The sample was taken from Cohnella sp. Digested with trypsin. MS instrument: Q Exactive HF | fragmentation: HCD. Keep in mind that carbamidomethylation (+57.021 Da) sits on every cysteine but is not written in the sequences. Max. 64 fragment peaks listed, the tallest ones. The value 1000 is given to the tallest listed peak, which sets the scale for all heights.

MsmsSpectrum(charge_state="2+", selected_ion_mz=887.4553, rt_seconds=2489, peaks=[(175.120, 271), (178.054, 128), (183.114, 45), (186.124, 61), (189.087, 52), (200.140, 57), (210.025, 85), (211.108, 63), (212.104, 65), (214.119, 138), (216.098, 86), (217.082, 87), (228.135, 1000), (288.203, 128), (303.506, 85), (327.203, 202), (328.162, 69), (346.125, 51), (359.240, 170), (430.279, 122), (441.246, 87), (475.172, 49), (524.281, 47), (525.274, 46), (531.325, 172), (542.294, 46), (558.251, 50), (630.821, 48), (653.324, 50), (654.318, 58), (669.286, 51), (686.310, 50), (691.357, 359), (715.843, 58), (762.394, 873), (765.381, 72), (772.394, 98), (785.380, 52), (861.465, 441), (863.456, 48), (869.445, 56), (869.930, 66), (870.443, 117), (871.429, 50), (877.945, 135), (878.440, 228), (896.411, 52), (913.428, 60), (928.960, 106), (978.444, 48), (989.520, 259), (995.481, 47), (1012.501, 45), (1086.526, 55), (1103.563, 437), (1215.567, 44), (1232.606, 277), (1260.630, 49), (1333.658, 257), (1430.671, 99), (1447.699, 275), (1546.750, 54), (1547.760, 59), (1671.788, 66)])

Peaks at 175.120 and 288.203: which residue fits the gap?
Taking the difference yields 113.083, in agreement with leucine or isoleucine (L/I), residue mass 113.084.

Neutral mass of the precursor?
Multiplying (m/z − 1.00728) by 2 gives a neutral mass of 1772.896 Da.

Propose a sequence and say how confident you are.
INVNTENQVACTAAIR
Certainty: very high, 99%
Lower-ranked matches: none

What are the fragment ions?
175.12	y1
288.20	y2
359.24	y3
430.28	y4
531.33	y5
691.36	y6
762.39	y7
861.47	y8
989.52	y9
1103.56	y10
1232.61	y11
1333.66	y12
1447.70	y13
228.14	b2
327.20	b3
441.25	b4
542.29	b5
785.38	b7
1012.50	b9
1430.67	y13-NH3
715.84	y13-NH3²⁺
211.11	b2-NH3
524.28	b5-H2O
653.32	b6-H2O
896.41	b8-NH3
995.48	b9-NH3
200.14	a2
878.44	precursor-H2O²⁺
186.12	internal NV-CO
214.12	internal NV
216.10	internal NT
328.16	internal NVN